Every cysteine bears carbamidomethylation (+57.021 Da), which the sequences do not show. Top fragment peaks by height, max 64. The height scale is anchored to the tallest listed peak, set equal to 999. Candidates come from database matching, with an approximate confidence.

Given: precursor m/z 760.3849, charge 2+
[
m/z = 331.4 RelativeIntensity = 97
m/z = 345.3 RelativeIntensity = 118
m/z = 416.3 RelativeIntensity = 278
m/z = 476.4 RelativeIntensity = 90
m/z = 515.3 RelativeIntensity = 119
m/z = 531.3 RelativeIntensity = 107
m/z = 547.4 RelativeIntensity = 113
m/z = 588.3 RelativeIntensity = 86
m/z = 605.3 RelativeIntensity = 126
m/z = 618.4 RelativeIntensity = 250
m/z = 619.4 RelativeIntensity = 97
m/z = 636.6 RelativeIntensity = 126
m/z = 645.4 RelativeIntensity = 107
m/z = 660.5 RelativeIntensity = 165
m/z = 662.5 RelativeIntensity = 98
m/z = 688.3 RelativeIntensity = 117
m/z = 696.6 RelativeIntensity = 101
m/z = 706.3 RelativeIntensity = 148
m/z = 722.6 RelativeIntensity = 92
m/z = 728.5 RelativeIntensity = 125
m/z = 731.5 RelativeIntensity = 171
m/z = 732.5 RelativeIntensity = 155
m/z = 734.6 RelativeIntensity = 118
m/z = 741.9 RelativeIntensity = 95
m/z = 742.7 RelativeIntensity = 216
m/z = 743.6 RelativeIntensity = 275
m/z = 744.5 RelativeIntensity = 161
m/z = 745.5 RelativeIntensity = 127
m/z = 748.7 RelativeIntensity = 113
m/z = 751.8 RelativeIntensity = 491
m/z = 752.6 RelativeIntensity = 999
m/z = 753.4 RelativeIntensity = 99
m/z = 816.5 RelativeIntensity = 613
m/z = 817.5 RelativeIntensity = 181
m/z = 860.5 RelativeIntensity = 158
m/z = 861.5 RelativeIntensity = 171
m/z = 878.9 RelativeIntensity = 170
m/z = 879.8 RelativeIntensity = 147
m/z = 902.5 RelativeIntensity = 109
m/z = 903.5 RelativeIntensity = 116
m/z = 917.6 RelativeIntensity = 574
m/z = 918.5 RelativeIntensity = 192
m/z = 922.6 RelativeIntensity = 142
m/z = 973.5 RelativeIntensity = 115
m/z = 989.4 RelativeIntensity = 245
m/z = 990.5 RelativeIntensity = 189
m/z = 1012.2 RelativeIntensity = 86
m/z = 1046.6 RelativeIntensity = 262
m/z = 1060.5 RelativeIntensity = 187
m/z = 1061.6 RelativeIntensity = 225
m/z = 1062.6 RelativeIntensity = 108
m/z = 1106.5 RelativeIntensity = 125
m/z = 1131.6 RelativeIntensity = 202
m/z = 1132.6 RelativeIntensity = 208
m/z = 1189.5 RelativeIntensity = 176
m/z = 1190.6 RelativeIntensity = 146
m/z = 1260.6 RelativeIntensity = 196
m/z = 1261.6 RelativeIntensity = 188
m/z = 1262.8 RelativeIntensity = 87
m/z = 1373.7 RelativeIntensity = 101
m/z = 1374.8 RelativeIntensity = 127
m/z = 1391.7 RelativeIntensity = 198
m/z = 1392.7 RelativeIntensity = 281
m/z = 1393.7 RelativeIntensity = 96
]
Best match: KMEAAEEIATDLAK - very strong
PTMs: none; Elemental formula: C64H110N16O24S; Calculated monoisotopic mass: 1518.7600 Da; Mass error: -3.1 ppm; Intensity explained: 29%; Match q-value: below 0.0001; Observed mass: 1518.755 Da
Matched peaks:
547.4  y5
618.4  y6
731.5  y7
860.5  y8
989.4  y9
1060.5  y10
1131.6  y11
1260.6  y12
1391.7  y13
531.3  b5
902.5  b8
973.5  b9
1189.5  b11
1373.7  b13
751.8  prec-H2O²⁺
619.4  y6 13C
990.5  y9 13C
1190.6  b11 13C
1261.6  y12 13C

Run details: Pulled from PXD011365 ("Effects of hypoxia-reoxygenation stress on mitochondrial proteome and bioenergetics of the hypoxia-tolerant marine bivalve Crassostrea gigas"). Sample source (organism): Magallana gigas. The study asks how hypoxia-reoxygenation stress changes mitochondrial function and the mitochondrial proteome and phosphoproteome of the hypoxia-tolerant Pacific oyster. Gill mitochondria from oysters exposed to normoxia (control), 24 h hypoxia, or hypoxia followed by 1 h reoxygenation were analysed. Total mitochondrial proteome (n=3 per condition) and phosphoprotein-enriched fractions (n=5 per condition) were measured. Sample conditions: material: gill mitochondria; extract: phosphoprotein-enriched mitochondrial proteins. Peptides were generated by digestion with trypsin. Fragment m/z values are accurate only to about 0.5.